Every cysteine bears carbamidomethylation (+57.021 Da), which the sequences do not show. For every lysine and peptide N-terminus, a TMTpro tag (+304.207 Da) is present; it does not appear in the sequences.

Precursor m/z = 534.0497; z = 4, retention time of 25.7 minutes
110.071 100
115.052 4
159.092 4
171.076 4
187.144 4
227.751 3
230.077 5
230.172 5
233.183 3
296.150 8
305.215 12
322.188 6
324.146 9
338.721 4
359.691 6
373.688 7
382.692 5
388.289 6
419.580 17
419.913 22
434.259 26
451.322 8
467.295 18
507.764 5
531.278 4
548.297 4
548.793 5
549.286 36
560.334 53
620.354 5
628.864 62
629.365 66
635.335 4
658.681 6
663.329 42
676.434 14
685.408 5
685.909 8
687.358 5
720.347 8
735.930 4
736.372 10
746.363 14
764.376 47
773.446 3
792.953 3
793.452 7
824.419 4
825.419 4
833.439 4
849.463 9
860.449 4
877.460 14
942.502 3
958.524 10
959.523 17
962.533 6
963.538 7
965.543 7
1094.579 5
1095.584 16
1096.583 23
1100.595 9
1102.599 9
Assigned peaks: y1 +K at 451.322, y3 +PQ at 676.434, y3^2 at 338.721, y5^2 +TR at 467.295, y6^2 +W at 560.334, y7^2 +H at 628.864, y7^3 at 419.580, y8^2 +I at 685.408, y9^2 +T at 735.930, y10^2 +N at 792.953, b1 +E at 434.259, b2 +D at 549.286, b3 +N at 663.329, b4 +T at 764.376, b5 +I at 877.460, b6^2 +H at 507.764, y7-NH3^2 at 620.354, b2-H2O at 531.278, b4-H2O at 746.363, a3 at 635.335, a5 at 849.463, int. DN at 230.077, int. HW-CO at 296.150, int. HW at 324.146, immonium H at 110.071, immonium W at 159.092, cleaved tag at 305.215, y7^3 isotope at 419.913, y7^2 isotope at 629.365, y8^2 isotope at 685.909
Proposed sequence: EDNTIHWTRPQK
Match confidence: very high
PTMs: only the fixed ones; Precursor error: +3.4 ppm; Matched intensity: 73%; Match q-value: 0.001; Measured neutral mass: 2132.170 Da

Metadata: Sample from Homo sapiens. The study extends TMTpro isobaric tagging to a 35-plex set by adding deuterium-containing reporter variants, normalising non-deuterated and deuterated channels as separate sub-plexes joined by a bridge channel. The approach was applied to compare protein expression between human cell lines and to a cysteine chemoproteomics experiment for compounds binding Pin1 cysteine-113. Sample conditions: material: cells. The proteins were cleaved with trypsin. Fragmentation type: HCD.